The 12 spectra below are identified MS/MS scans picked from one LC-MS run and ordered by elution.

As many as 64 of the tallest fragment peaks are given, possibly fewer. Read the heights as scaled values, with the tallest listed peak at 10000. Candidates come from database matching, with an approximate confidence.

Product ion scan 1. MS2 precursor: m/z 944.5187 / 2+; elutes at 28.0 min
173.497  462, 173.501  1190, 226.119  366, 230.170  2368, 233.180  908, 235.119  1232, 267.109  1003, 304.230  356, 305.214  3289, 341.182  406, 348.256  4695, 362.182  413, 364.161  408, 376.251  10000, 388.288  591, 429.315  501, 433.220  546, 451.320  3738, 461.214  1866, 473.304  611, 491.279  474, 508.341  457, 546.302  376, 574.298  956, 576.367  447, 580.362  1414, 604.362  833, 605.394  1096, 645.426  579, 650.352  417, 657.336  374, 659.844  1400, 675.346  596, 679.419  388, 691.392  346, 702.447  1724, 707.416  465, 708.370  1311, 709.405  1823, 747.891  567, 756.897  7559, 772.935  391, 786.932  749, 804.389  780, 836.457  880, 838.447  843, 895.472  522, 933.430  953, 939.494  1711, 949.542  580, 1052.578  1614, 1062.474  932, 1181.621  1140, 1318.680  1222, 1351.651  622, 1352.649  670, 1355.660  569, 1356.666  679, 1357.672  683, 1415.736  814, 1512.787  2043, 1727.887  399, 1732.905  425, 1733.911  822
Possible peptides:
  [TMTpro]-APPHELTEEEK[TMTpro] (99%)
PTMs: a TMTpro tag on the N-terminus and a TMTpro tag on K11
Precursor error: -0.3 ppm
Residues the ladder does not order: none
Fragment ions:
| m/z | ion |
|---|---|
| 451.320 | y1 |
| 580.362 | y2 |
| 709.405 | y3 |
| 838.447 | y4 |
| 939.494 | y5 |
| 1052.578 | y6 |
| 1181.621 | y7 |
| 1318.680 | y8 |
| 659.844 | y8++ |
| 1415.736 | y9 |
| 708.370 | y9++ |
| 1512.787 | y10 |
| 756.897 | y10++ |
| 376.251 | b1 |
| 473.304 | b2 |
| 707.416 | b4 |
| 836.457 | b5 |
| 949.542 | b6 |
| 691.392 | y3-H2O |
| 747.891 | y10-H2O++ |
| 348.256 | a1 |
| 679.419 | a4 |
| 235.119 | internal PH |
| 267.109 | internal HE |
| 364.161 | internal PHE |
| 461.214 | internal PPHE |
| 574.298 | internal PPHEL |
| 675.346 | internal PPHELT |
| 305.214 | whole tag |

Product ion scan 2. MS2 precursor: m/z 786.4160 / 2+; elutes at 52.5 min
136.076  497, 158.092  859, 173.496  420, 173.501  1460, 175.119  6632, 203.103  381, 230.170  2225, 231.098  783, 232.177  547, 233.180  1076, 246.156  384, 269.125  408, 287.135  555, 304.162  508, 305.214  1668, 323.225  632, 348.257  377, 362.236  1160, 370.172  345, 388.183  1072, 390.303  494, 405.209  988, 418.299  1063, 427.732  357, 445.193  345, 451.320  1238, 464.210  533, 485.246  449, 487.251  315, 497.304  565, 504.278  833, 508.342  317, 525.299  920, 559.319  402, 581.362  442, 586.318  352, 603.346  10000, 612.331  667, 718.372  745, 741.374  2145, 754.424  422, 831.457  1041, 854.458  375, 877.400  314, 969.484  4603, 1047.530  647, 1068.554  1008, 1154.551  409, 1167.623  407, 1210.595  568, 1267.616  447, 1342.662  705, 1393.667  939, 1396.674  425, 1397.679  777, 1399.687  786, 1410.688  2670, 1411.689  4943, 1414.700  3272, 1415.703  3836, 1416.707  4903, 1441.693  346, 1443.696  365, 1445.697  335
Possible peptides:
  [TMTpro]-GYSELDVVTER (99%)
PTMs: a TMTpro tag on the N-terminus
Precursor error: +0.7 ppm
Residues the ladder does not order: none
Fragment ions:
| m/z | ion |
|---|---|
| 175.119 | y1 |
| 304.162 | y2 |
| 405.209 | y3 |
| 504.278 | y4 |
| 603.346 | y5 |
| 718.372 | y6 |
| 831.457 | y7 |
| 1047.530 | y9 |
| 1210.595 | y10 |
| 362.236 | b1 |
| 525.299 | b2 |
| 612.331 | b3 |
| 741.374 | b4 |
| 854.458 | b5 |
| 969.484 | b6 |
| 1068.554 | b7 |
| 1167.623 | b8 |
| 158.092 | y1-NH3 |
| 287.135 | y2-NH3 |
| 388.183 | y3-NH3 |
| 487.251 | y4-NH3 |
| 586.318 | y5-NH3 |
| 497.304 | a2 |
| 203.103 | internal TE-CO |
| 231.098 | internal TE |
| 445.193 | internal SELD |
| 136.076 | Y immonium |
| 305.214 | whole tag |

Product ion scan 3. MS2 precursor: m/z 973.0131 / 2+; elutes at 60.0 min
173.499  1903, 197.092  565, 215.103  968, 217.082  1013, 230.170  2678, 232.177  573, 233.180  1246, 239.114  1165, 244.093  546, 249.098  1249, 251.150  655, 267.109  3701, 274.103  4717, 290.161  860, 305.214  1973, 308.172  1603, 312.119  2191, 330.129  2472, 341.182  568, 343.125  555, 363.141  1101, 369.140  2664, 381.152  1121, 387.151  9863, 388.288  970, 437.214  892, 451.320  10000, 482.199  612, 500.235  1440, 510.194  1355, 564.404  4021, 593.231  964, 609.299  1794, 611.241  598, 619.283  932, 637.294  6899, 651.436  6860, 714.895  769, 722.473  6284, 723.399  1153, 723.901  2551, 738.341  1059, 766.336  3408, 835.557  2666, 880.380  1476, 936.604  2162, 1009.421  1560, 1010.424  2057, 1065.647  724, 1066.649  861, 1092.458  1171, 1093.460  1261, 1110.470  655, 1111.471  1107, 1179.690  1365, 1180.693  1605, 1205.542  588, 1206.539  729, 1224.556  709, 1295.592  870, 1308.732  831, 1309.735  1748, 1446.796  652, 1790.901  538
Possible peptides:
  [Acetyl]-ATDGLHENETLASLK[TMTpro] (99%)
PTMs: acetylation on the N-terminus and a TMTpro tag on K15
Precursor error: -0.4 ppm
Residues the ladder does not order: A1-T2
Fragment ions:
| m/z | ion |
|---|---|
| 451.320 | y1 |
| 564.404 | y2 |
| 651.436 | y3 |
| 722.473 | y4 |
| 835.557 | y5 |
| 936.604 | y6 |
| 1065.647 | y7 |
| 1179.690 | y8 |
| 1308.732 | y9 |
| 723.399 | y10++ |
| 215.103 | b2 |
| 330.129 | b3 |
| 387.151 | b4 |
| 500.235 | b5 |
| 637.294 | b6 |
| 766.336 | b7 |
| 880.380 | b8 |
| 1009.421 | b9 |
| 1110.470 | b10 |
| 197.092 | b2-H2O |
| 312.119 | b3-H2O |
| 369.140 | b4-H2O |
| 619.283 | b6-H2O |
| 1092.458 | b10-H2O |
| 1205.542 | b11-H2O |
| 609.299 | a6 |
| 738.341 | a7 |
| 217.082 | internal TD |
| 239.114 | internal HE-CO |
| 244.093 | internal EN |
| 249.098 | internal HE-H2O |
| 251.150 | internal LH |
| 267.109 | internal HE |
| 274.103 | internal TDG |
| 308.172 | internal GLH |
| 363.141 | internal HEN-H2O |
| 381.152 | internal HEN |
| 437.214 | internal GLHE |
| 510.194 | internal HENE |
| 305.214 | whole tag |
| 1066.649 | y7 isotope |
| 1093.460 | b10-H2O isotope |
| 1180.693 | y8 isotope |
| 1206.539 | b11-H2O isotope |

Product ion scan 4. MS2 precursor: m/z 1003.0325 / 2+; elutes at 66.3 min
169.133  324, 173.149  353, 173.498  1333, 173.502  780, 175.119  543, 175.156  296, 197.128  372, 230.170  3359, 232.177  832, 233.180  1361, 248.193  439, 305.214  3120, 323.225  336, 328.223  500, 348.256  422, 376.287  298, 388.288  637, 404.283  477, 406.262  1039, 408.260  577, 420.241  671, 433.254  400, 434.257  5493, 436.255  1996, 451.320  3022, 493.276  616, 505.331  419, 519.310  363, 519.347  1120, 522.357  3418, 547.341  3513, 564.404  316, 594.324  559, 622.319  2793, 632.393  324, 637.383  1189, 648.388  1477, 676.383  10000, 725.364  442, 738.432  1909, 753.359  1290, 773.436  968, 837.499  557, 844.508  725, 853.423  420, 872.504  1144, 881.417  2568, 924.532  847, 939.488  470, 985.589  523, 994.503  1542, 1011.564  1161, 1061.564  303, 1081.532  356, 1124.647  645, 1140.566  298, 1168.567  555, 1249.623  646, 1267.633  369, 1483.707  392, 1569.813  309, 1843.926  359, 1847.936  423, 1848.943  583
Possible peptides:
  [TMTpro]-MGEMQLSSVTDAK[TMTpro] (99%)
PTMs: a TMTpro tag on the N-terminus and a TMTpro tag on K13
Precursor error: -0.6 ppm
Residues the ladder does not order: none
Fragment ions:
| m/z | ion |
|---|---|
| 451.320 | y1 |
| 522.357 | y2 |
| 637.383 | y3 |
| 738.432 | y4 |
| 837.499 | y5 |
| 924.532 | y6 |
| 1011.564 | y7 |
| 1124.647 | y8 |
| 1569.813 | y12 |
| 436.255 | b1 |
| 493.276 | b2 |
| 622.319 | b3 |
| 753.359 | b4 |
| 881.417 | b5 |
| 994.503 | b6 |
| 1081.532 | b7 |
| 1168.567 | b8 |
| 1267.633 | b9 |
| 1483.707 | b11 |
| 505.331 | y2-NH3 |
| 1249.623 | b9-H2O |
| 408.260 | a1 |
| 594.324 | a3 |
| 725.364 | a4 |
| 853.423 | a5 |
| 1140.566 | a8 |
| 305.214 | whole tag |

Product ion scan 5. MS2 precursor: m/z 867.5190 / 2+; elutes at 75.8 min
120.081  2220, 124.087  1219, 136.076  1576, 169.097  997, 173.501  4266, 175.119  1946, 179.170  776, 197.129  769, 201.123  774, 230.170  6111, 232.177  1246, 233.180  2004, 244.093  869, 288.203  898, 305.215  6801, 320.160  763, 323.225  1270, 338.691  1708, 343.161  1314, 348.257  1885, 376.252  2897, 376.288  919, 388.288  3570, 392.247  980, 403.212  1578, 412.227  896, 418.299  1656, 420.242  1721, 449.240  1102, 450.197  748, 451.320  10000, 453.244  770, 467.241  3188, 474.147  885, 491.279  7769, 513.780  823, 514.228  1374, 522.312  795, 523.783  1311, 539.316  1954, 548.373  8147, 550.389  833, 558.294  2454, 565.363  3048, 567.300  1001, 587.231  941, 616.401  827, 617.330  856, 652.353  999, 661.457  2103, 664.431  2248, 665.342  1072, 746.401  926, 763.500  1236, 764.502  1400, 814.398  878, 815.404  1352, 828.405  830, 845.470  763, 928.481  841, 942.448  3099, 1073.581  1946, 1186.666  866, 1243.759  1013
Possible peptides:
  [TMTpro]-ADPTGVLDLPK[TMTpro] (99%)
PTMs: a TMTpro tag on the N-terminus and a TMTpro tag on K11
Precursor error: +0.8 ppm
Residues the ladder does not order: P3-G5, L7-D8
Fragment ions:
| m/z | ion |
|---|---|
| 451.320 | y1 |
| 548.373 | y2 |
| 661.457 | y3 |
| 1243.759 | y9 |
| 376.252 | b1 |
| 491.279 | b2 |
| 746.401 | b5 |
| 845.470 | b6 |
| 1073.581 | b8 |
| 1186.666 | b9 |
| 348.257 | a1 |
| 305.215 | whole tag |

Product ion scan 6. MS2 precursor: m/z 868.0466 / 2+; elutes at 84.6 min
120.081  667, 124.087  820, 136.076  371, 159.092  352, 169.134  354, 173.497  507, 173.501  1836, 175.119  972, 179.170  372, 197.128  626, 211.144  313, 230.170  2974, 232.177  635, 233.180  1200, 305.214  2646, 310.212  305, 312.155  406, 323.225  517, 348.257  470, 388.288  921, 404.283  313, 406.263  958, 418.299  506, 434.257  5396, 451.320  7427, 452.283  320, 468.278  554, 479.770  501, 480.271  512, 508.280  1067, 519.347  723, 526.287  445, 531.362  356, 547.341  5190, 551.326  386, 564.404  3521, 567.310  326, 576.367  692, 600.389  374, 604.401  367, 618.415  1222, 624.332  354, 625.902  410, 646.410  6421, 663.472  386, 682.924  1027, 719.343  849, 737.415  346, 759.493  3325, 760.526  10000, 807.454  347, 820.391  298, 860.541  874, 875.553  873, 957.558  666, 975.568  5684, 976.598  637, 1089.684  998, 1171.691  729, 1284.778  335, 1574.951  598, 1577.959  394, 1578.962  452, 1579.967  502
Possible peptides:
  [TMTpro]-ELVITDPVIK[TMTpro] (99%)
PTMs: a TMTpro tag on the N-terminus and a TMTpro tag on K10
Precursor error: -0.1 ppm
Residues the ladder does not order: none
Fragment ions:
| m/z | ion |
|---|---|
| 451.320 | y1 |
| 564.404 | y2 |
| 663.472 | y3 |
| 760.526 | y4 |
| 875.553 | y5 |
| 976.598 | y6 |
| 1089.684 | y7 |
| 434.257 | b1 |
| 547.341 | b2 |
| 646.410 | b3 |
| 759.493 | b4 |
| 860.541 | b5 |
| 975.568 | b6 |
| 1171.691 | b8 |
| 1284.778 | b9 |
| 957.558 | b6-H2O |
| 406.263 | a1 |
| 519.347 | a2 |
| 618.415 | a3 |
| 169.134 | internal PV-CO |
| 197.128 | internal PV |
| 310.212 | internal PVI |
| 312.155 | internal DPV |
| 305.214 | whole tag |

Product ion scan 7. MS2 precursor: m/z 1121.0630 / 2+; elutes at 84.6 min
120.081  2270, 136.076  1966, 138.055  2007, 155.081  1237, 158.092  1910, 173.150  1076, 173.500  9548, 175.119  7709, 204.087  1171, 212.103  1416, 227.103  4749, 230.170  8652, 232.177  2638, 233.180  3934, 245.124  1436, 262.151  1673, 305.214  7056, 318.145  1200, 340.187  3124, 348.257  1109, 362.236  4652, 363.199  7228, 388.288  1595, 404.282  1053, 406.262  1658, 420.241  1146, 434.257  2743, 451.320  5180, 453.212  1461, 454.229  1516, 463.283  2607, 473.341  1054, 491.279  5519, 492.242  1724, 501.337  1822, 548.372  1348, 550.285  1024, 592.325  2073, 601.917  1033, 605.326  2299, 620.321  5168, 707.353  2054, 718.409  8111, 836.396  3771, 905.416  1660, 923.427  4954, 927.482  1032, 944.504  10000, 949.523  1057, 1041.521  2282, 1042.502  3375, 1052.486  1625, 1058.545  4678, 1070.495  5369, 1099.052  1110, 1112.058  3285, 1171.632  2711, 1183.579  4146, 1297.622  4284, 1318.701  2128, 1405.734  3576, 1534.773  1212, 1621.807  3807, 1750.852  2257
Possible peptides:
  [TMTpro]-GEESESFLNPELLETSR (99%)
PTMs: a TMTpro tag on the N-terminus
Precursor error: -0.8 ppm
Residues the ladder does not order: P10-E11
Fragment ions:
| m/z | ion |
|---|---|
| 175.119 | y1 |
| 262.151 | y2 |
| 363.199 | y3 |
| 492.242 | y4 |
| 605.326 | y5 |
| 718.409 | y6 |
| 944.504 | y8 |
| 1058.545 | y9 |
| 1171.632 | y10 |
| 1318.701 | y11 |
| 1405.734 | y12 |
| 1534.773 | y13 |
| 1621.807 | y14 |
| 1750.852 | y15 |
| 362.236 | b1 |
| 491.279 | b2 |
| 620.321 | b3 |
| 707.353 | b4 |
| 836.396 | b5 |
| 923.427 | b6 |
| 1070.495 | b7 |
| 1183.579 | b8 |
| 1297.622 | b9 |
| 158.092 | y1-NH3 |
| 245.124 | y2-NH3 |
| 927.482 | y8-NH3 |
| 1041.521 | y9-NH3 |
| 905.416 | b6-H2O |
| 1052.486 | b7-H2O |
| 463.283 | a2 |
| 592.325 | a3 |
| 1042.502 | a7 |
| 1112.058 | prec-H2O++ |
| 212.103 | internal NP |
| 227.103 | internal PE |
| 340.187 | internal PEL |
| 454.229 | internal LNPE |
| 120.081 | F immonium |
| 305.214 | whole tag |

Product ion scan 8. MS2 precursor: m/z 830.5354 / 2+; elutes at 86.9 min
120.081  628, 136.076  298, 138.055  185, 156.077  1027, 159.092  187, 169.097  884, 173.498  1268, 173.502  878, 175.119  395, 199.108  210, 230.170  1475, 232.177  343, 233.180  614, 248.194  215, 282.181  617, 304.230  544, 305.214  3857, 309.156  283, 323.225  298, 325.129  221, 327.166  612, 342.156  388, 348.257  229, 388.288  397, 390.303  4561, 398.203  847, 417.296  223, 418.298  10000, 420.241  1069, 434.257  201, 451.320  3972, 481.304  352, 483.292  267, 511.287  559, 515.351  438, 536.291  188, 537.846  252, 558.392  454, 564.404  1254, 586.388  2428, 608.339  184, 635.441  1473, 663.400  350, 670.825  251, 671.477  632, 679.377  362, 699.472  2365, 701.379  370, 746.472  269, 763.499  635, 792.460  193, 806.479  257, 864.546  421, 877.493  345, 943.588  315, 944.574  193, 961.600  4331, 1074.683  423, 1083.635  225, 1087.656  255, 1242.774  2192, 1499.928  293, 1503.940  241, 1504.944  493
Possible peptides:
  [TMTpro]-LPALPTQALK[TMTpro] (99%)
PTMs: a TMTpro tag on the N-terminus and a TMTpro tag on K10
Precursor error: -1.1 ppm
Residues the ladder does not order: none
Fragment ions:
| m/z | ion |
|---|---|
| 451.320 | y1 |
| 564.404 | y2 |
| 635.441 | y3 |
| 763.499 | y4 |
| 864.546 | y5 |
| 961.600 | y6 |
| 481.304 | y6++ |
| 1074.683 | y7 |
| 537.846 | y7++ |
| 1242.774 | y9 |
| 418.298 | b1 |
| 515.351 | b2 |
| 586.388 | b3 |
| 699.472 | b4 |
| 746.472 | y4-NH3 |
| 943.588 | y6-H2O |
| 944.574 | y6-NH3 |
| 390.303 | a1 |
| 558.392 | a3 |
| 671.477 | a4 |
| 169.097 | internal PA |
| 199.108 | internal PT |
| 282.181 | internal PAL |
| 309.156 | internal PTQ-H2O |
| 327.166 | internal PTQ |
| 398.203 | internal PTQA |
| 511.287 | internal PTQAL |
| 608.339 | internal PALPTQ |
| 305.214 | whole tag |

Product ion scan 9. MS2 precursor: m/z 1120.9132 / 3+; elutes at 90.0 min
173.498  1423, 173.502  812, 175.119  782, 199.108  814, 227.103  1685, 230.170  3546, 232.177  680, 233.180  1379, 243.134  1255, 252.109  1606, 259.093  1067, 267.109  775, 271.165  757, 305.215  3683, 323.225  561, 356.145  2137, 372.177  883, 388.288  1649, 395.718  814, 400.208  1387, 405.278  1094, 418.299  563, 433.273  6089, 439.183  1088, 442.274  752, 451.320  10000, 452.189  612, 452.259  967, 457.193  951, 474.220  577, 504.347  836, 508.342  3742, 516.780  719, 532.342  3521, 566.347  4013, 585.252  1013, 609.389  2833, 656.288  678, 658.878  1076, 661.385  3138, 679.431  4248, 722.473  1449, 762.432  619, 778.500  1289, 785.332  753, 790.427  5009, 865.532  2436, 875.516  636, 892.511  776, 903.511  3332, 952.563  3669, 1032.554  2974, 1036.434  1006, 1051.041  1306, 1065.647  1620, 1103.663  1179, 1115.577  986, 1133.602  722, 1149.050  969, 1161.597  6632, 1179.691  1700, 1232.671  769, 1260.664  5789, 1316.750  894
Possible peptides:
  [TMTpro]-QVEELEEVPEETQAEHNLSSVLDK[TMTpro] (99%)
PTMs: a TMTpro tag on the N-terminus and a TMTpro tag on K24
Precursor error: -1.5 ppm
Residues the ladder does not order: P9-E15
Fragment ions:
| m/z | ion |
|---|---|
| 451.320 | y1 |
| 566.347 | y2 |
| 679.431 | y3 |
| 778.500 | y4 |
| 865.532 | y5 |
| 952.563 | y6 |
| 1065.647 | y7 |
| 1179.691 | y8 |
| 1316.750 | y9 |
| 658.878 | y9++ |
| 1051.041 | y16++ |
| 433.273 | b1 |
| 532.342 | b2 |
| 661.385 | b3 |
| 790.427 | b4 |
| 903.511 | b5 |
| 1032.554 | b6 |
| 1161.597 | b7 |
| 1260.664 | b8 |
| 405.278 | a1 |
| 504.347 | a2 |
| 762.432 | a4 |
| 875.516 | a5 |
| 1133.602 | a7 |
| 1232.671 | a8 |
| 199.108 | internal PE-CO |
| 227.103 | internal PE |
| 243.134 | internal EL |
| 252.109 | internal HN |
| 259.093 | internal EE |
| 267.109 | internal EH |
| 356.145 | internal PEE |
| 372.177 | internal EEL |
| 452.189 | internal AEHN |
| 457.193 | internal PEET |
| 585.252 | internal PEETQ |
| 656.288 | internal PEETQA |
| 305.215 | whole tag |

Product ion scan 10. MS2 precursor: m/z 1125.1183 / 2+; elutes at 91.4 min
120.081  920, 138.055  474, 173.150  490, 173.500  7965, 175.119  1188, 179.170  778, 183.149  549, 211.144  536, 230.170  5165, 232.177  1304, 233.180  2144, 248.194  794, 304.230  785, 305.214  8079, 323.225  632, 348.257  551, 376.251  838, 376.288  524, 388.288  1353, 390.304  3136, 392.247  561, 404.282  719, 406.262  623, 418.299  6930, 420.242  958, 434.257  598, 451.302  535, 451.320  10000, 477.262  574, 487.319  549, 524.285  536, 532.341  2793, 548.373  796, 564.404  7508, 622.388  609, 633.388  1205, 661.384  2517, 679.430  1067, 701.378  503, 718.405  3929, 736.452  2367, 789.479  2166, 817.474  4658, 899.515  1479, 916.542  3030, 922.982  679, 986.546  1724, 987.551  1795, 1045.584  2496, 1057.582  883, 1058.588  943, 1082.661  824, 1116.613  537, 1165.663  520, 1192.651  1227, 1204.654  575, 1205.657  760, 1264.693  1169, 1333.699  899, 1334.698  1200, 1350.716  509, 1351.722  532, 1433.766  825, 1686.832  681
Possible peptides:
  [TMTpro]-LNEGVVEFASYGDLK[TMTpro] (99%)
PTMs: a TMTpro tag on the N-terminus and a TMTpro tag on K15
Precursor error: -0.7 ppm
Residues the ladder does not order: none
Fragment ions:
| m/z | ion |
|---|---|
| 451.320 | y1 |
| 564.404 | y2 |
| 679.430 | y3 |
| 736.452 | y4 |
| 899.515 | y5 |
| 986.546 | y6 |
| 1057.582 | y7 |
| 1204.654 | y8 |
| 1333.699 | y9 |
| 418.299 | b1 |
| 532.341 | b2 |
| 661.384 | b3 |
| 718.405 | b4 |
| 817.474 | b5 |
| 916.542 | b6 |
| 1045.584 | b7 |
| 1192.651 | b8 |
| 1350.716 | b10 |
| 701.378 | b4-NH3 |
| 390.304 | a1 |
| 633.388 | a3 |
| 789.479 | a5 |
| 1116.613 | prec-NH3++ |
| 120.081 | F immonium |
| 305.214 | whole tag |
| 987.551 | y6 isotope |
| 1058.588 | y7 isotope |
| 1205.657 | y8 isotope |
| 1334.698 | y9 isotope |
| 1351.722 | b10 isotope |

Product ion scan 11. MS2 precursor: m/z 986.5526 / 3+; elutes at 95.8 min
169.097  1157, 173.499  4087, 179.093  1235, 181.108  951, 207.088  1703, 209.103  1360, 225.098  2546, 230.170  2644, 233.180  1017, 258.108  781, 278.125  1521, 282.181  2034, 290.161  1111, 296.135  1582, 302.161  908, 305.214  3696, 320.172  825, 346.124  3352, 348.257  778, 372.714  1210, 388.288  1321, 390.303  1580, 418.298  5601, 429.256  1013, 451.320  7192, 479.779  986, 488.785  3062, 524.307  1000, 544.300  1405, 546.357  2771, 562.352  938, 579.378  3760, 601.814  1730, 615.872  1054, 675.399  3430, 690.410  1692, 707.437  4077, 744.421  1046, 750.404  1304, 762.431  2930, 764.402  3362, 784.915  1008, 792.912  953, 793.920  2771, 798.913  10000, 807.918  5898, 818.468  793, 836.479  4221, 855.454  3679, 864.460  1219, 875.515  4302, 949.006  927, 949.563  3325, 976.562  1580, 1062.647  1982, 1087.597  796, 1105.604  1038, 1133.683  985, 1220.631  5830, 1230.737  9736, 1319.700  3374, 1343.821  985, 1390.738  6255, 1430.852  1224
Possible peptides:
  [TMTpro]-IQESLTEDVAHSLPALLEQQK[TMTpro] (99%)
PTMs: a TMTpro tag on the N-terminus and a TMTpro tag on K21
Precursor error: -0.2 ppm
Residues the ladder does not order: none
Fragment ions:
| m/z | ion |
|---|---|
| 451.320 | y1 |
| 579.378 | y2 |
| 707.437 | y3 |
| 836.479 | y4 |
| 949.563 | y5 |
| 1062.647 | y6 |
| 1133.683 | y7 |
| 1230.737 | y8 |
| 615.872 | y8++ |
| 1343.821 | y9 |
| 1430.852 | y10 |
| 418.298 | b1 |
| 546.357 | b2 |
| 675.399 | b3 |
| 762.431 | b4 |
| 875.515 | b5 |
| 976.562 | b6 |
| 1105.604 | b7 |
| 1220.631 | b8 |
| 1319.700 | b9 |
| 1390.738 | b10 |
| 764.402 | b11++ |
| 807.918 | b12++ |
| 864.460 | b13++ |
| 562.352 | y2-NH3 |
| 690.410 | y3-NH3 |
| 818.468 | y4-H2O |
| 744.421 | b4-H2O |
| 1087.597 | b7-H2O |
| 798.913 | b12-H2O++ |
| 855.454 | b13-H2O++ |
| 390.303 | a1 |
| 169.097 | internal PA |
| 181.108 | internal AH-CO |
| 207.088 | internal HS-H2O |
| 209.103 | internal AH |
| 225.098 | internal HS |
| 258.108 | internal QE |
| 278.125 | internal AHS-H2O |
| 282.181 | internal LPA |
| 296.135 | internal AHS |
| 346.124 | internal TED |
| 524.307 | internal PALLE |
| 305.214 | whole tag |

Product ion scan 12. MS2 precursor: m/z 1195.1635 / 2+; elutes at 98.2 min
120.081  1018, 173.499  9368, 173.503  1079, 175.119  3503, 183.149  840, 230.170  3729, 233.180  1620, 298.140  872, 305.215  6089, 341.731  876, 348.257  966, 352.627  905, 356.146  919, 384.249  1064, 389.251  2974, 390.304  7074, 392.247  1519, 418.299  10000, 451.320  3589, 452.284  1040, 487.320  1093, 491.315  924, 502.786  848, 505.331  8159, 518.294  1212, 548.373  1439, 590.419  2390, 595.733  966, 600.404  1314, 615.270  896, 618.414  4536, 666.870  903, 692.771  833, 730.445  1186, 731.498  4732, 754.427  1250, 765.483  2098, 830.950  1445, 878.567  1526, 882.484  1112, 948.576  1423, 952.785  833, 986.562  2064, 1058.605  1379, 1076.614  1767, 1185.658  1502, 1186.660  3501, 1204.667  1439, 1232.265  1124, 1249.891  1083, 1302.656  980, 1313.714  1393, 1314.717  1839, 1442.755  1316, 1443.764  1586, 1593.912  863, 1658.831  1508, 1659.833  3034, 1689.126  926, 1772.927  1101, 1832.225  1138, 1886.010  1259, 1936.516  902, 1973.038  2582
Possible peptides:
  [TMTpro]-LSLLSEEQQAANALVETIR (99%)
PTMs: a TMTpro tag on the N-terminus
Precursor error: -2.5 ppm
Residues the ladder does not order: S5-E6, Q9-A10, A11-A13, L14-V15, T17-I18
Fragment ions:
| m/z | ion |
|---|---|
| 175.119 | y1 |
| 389.251 | y3 |
| 518.294 | y4 |
| 730.445 | y6 |
| 986.562 | y9 |
| 1185.658 | y11 |
| 1313.714 | y12 |
| 1442.755 | y13 |
| 1658.831 | y15 |
| 418.299 | b1 |
| 505.331 | b2 |
| 618.414 | b3 |
| 731.498 | b4 |
| 1076.614 | b7 |
| 1204.667 | b8 |
| 487.320 | b2-H2O |
| 600.404 | b3-H2O |
| 1058.605 | b7-H2O |
| 1314.717 | b9-H2O |
| 390.304 | a1 |
| 590.419 | a3 |
| 1186.660 | prec-NH3++ |
| 305.215 | whole tag |
| 1443.764 | y13 isotope |

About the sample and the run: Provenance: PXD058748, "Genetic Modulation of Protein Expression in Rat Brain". Derived from Rattus norvegicus. Sample conditions: material: whole brain. Digestion: trypsin. Data were collected with HCD fragmentation on Orbitrap Fusion.